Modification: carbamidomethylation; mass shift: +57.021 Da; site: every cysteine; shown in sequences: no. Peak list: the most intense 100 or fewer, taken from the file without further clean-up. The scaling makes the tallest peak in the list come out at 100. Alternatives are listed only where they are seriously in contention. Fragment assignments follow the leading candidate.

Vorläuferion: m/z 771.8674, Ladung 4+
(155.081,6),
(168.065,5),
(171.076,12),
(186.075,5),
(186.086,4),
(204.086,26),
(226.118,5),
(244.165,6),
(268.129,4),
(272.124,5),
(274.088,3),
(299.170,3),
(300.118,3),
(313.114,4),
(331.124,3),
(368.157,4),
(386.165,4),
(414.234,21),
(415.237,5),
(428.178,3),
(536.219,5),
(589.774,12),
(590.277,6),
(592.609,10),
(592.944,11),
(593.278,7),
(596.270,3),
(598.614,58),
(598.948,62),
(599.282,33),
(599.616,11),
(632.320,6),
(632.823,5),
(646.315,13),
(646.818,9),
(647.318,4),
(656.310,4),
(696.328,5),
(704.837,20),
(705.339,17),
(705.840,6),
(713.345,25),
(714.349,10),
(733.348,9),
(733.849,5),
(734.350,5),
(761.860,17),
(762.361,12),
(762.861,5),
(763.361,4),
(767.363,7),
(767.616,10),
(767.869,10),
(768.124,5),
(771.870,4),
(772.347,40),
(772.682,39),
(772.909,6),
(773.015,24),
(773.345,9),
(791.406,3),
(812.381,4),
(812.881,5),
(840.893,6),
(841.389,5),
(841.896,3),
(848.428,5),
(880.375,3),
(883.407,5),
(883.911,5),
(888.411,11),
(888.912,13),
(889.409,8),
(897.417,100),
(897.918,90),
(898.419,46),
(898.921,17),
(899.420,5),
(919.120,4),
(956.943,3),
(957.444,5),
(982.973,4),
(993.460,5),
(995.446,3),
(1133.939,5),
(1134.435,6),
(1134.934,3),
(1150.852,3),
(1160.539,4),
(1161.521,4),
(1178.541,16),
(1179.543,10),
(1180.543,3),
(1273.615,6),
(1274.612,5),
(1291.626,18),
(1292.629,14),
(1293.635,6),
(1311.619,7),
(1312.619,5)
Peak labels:
244.165  y2
414.234  y4
713.345  y7
1311.619  y13
656.310  y13++
704.837  y14++
733.348  y15++
761.860  y16++
812.381  y17++
840.893  y18++
897.417  y19++
598.614  y19+++
331.124  b4
428.178  b5
880.375  b10
993.460  b11
1178.541  b13
1291.626  b14
888.411  y19-H2O++
313.114  b4-H2O
1160.539  b13-H2O
1161.521  b13-NH3
1273.615  b14-H2O
767.363  p-H2O++++
767.616  p-NH3++++
771.870  p++++
155.081  GP internal
171.076  P[Oxidation]G internal
186.086  QG internal
226.118  PQ internal
268.129  GPP[Oxidation] internal
272.124  P[Oxidation]GT internal
299.170  QGL internal
300.118  P[Oxidation]GE internal
386.165  P[Oxidation]GTGG internal
415.237  y4 isotope
598.948  y19+++ isotope
599.282  y19+++ 2nd isotope
599.616  y19+++ 3rd isotope
705.339  y14++ isotope
705.840  y14++ 2nd isotope
714.349  y7 isotope
733.849  y15++ isotope
734.350  y15++ 2nd isotope
762.361  y16++ isotope
762.861  y16++ 2nd isotope
763.361  y16++ 3rd isotope
767.869  p-NH3++++ isotope
768.124  p-NH3++++ 2nd isotope
812.881  y17++ isotope
841.389  y18++ isotope
841.896  y18++ 2nd isotope
888.912  y19-H2O++ isotope
889.409  y19-H2O++ 2nd isotope
897.918  y19++ isotope
898.419  y19++ 2nd isotope
898.921  y19++ 3rd isotope
1179.543  b13 isotope
1180.543  b13 2nd isotope
1274.612  b14-H2O isotope
1292.629  b14 isotope
1293.635  b14 2nd isotope
1312.619  y13 isotope
Plausible peptides:
- GDTGPP[Oxidation]GPQGLQGLP[Oxidation]GTGGPP[Oxidation]GENGKP[Oxidation]GEP[Oxidation]GPK | moderate

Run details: Proteins were subjected to digestion with trypsin. Fragmentation mode: HCD.